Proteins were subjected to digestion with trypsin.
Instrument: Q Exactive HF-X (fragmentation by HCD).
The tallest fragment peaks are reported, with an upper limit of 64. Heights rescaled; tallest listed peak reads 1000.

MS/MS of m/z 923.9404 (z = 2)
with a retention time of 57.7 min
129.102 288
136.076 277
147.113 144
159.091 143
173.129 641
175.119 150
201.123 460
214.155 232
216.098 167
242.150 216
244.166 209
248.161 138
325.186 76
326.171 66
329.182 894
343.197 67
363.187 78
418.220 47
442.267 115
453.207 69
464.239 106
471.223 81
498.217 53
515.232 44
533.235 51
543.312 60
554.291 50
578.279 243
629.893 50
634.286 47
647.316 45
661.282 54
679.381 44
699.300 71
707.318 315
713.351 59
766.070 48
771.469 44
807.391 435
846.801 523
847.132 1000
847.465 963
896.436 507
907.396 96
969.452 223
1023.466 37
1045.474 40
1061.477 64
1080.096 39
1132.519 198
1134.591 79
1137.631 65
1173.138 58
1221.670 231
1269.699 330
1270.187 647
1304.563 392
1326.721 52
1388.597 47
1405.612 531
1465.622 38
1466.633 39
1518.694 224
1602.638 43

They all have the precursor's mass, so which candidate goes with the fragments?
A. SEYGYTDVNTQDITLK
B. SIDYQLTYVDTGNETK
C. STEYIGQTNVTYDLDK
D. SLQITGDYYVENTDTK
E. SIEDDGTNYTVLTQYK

D - SLQITGDYYVENTDTK.

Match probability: 99%
Matched peaks: 129.102 [y1-H2O+], 136.076 [immonium Y], 147.113 [y1+], 173.129 [a2+], 201.123 [b2+], 248.161 [y2+], 325.186 [int(QIT-H2O)], 329.182 [b3+], 343.197 [int(QIT)], 363.187 [y3+], 442.267 [b4+], 464.239 [y4+], 543.312 [b5+], 578.279 [y5+], 707.318 [y6+], 969.452 [y8+], 1132.519 [y9+], 1304.563 [y11+], 1388.597 [y12-NH3+], 1405.612 [y12+], 1518.694 [y13+]